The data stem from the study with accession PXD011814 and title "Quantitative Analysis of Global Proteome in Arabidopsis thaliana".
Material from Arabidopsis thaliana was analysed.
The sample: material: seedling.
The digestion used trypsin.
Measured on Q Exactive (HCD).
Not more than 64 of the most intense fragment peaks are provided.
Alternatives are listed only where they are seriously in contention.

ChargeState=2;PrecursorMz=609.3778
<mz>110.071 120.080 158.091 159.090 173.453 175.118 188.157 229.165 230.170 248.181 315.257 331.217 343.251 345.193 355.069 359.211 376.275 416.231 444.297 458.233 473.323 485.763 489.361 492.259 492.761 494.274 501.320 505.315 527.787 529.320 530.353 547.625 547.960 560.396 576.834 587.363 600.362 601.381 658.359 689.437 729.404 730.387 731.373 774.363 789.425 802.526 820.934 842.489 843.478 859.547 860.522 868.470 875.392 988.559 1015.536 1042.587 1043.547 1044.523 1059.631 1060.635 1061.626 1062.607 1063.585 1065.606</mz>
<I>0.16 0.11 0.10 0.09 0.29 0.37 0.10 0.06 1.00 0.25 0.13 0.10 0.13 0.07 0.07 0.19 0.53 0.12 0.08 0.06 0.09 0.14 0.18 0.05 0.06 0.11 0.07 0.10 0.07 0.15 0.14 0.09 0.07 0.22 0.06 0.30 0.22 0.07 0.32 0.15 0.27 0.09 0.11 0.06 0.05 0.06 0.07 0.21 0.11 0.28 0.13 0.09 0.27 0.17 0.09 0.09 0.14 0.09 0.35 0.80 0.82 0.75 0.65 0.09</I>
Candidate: [TMT6plex]-EGLEALK[TMT6plex]
How sure: 80%
Runners-up: [TMT6plex]-EGIEALK[TMT6plex] (prob. 20%)
What each peak is, taking the likeliest candidate: 376.275 -> y1, 489.361 -> y2, 560.396 -> y3, 689.437 -> y4, 802.526 -> y5, 859.547 -> y6, 359.211 -> b1, 416.231 -> b2, 529.320 -> b3, 658.359 -> b4, 729.404 -> b5, 842.489 -> b6, 331.217 -> a1, 501.320 -> a3, 600.362 -> p-H2O++, 230.170 -> cleaved tag